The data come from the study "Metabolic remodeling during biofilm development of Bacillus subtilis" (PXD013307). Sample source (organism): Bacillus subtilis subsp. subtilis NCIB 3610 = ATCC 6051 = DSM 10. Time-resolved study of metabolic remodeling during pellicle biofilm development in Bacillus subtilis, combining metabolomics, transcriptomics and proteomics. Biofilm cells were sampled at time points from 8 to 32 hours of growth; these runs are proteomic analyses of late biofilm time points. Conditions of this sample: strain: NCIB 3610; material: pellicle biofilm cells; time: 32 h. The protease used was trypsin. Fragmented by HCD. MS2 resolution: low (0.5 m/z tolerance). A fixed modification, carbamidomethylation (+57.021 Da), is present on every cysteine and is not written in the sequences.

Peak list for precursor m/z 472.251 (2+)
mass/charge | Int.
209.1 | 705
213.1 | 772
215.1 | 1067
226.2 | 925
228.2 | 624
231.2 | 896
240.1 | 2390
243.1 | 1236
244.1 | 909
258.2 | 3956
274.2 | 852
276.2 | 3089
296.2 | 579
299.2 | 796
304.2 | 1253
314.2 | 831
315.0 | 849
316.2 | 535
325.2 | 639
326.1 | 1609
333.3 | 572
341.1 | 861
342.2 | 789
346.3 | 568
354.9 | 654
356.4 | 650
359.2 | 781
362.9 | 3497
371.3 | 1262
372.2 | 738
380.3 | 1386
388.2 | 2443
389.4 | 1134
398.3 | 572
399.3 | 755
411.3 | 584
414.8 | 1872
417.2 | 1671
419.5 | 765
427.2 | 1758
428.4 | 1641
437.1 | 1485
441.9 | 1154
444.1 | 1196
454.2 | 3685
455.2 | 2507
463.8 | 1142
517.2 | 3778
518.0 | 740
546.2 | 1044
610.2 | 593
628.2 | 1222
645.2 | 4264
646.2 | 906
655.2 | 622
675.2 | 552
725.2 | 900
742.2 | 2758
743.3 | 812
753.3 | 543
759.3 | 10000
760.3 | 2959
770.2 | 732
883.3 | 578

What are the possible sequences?
ALNQENVR
Assignment confidence: very high, 99%

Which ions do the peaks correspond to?
274.2 [y2+] | 388.2 [y3+] | 517.2 [y4+] | 645.2 [y5+] | 759.3 [y6+] | 380.3 [y6++] | 299.2 [b3+] | 427.2 [b4+] | 518.0 [y4+ isotope] | 646.2 [y5+ isotope] | 760.3 [y6+ isotope]

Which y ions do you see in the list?
y2, y3, y4, y5 and y6.

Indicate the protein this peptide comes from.
Glycerophosphodiester phosphodiesterase (glpQ, P37965), residues 240 to 247.

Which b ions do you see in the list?
b3 and b4.

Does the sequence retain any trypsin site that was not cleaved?
Zero missed sites.